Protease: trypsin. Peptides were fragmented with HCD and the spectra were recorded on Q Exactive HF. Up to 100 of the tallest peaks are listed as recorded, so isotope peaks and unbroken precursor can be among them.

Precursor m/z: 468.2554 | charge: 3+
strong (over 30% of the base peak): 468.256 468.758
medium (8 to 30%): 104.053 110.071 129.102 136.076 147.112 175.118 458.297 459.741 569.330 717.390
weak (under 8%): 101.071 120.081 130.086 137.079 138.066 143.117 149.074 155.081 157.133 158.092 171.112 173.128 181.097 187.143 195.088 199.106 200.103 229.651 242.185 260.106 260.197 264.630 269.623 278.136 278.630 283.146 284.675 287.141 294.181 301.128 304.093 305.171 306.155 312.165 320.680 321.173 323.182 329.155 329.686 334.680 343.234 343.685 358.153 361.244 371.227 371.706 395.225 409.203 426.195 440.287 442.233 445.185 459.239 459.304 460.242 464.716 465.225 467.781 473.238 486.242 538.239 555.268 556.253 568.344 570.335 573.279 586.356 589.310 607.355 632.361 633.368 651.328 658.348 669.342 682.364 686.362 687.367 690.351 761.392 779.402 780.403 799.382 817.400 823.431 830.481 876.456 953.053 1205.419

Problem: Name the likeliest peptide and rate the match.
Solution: KGHYSLMQPTIK
Probability: 0.99

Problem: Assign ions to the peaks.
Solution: 101.071: imm. Q, 104.053: imm. M, 110.071: imm. H, 129.102: y1-H2O, 130.086: y1-NH3, 136.076: imm. Y, 137.079: imm. Y 13C, 147.112: y1, 171.112: int(PT-CO), 181.097: int(PT-H2O), 195.088: int(GH), 199.106: int(PT), 229.651: y4^2, 242.185: y2-H2O, 260.106: int(MQ), 260.197: y2, 278.136: b5-H2O^2, 278.630: b5-NH3^2, 284.675: y5-H2O^2, 287.141: b5^2, 301.128: int(HY), 305.171: b3-H2O, 306.155: b3-NH3, 323.182: b3, 334.680: b6-H2O^2, 343.234: y3-H2O, 343.685: b6^2, 358.153: int(GHY), 361.244: y3, 409.203: b7^2, 440.287: y4-H2O, 445.185: int(GHYS), 458.297: y4, 459.304: y4 13C, 464.716: b8-NH3^2, 468.256: precursor^3, 473.238: b8^2, 486.242: b4, 555.268: b5-H2O, 556.253: b5-NH3, 568.344: y5-H2O, 569.330: y5-NH3, 570.335: y5-NH3 13C, 573.279: b5, 586.356: y5, 669.342: b6-NH3, 686.362: b6, 687.367: b6 13C, 717.390: y6, 799.382: b7-H2O, 817.400: b7, 830.481: y7